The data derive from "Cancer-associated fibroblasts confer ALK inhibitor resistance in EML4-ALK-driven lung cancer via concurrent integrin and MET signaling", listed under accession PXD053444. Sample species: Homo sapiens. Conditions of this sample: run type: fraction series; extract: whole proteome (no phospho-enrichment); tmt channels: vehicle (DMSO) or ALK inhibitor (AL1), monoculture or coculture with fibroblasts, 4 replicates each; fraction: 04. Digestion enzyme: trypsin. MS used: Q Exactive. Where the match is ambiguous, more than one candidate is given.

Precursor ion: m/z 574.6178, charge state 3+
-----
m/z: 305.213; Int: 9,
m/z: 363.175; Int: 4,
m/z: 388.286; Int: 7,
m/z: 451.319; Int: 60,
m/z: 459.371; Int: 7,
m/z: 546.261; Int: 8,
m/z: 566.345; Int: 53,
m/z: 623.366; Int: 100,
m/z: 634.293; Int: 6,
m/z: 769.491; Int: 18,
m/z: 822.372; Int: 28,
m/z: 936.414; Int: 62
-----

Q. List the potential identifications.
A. {"STNSRFENYGDK(+304.21)": "99%"}

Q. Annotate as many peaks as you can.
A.
623.366 y3
936.414 b8
451.319 y1
566.345 y2
822.372 b7
305.213 intact tag
546.261 b5

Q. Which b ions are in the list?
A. b5, b7 and b8.

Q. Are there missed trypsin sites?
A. Cleavage did not occur after R5; the total is 1.

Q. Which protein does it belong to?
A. Heterogeneous nuclear ribonucleoprotein U-like protein 1 (HNRNPUL1, Q9BUJ2), residues 311 to 322.

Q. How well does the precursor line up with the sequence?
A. The theoretical m/z is 574.6186, which gives an error of -1.5 ppm.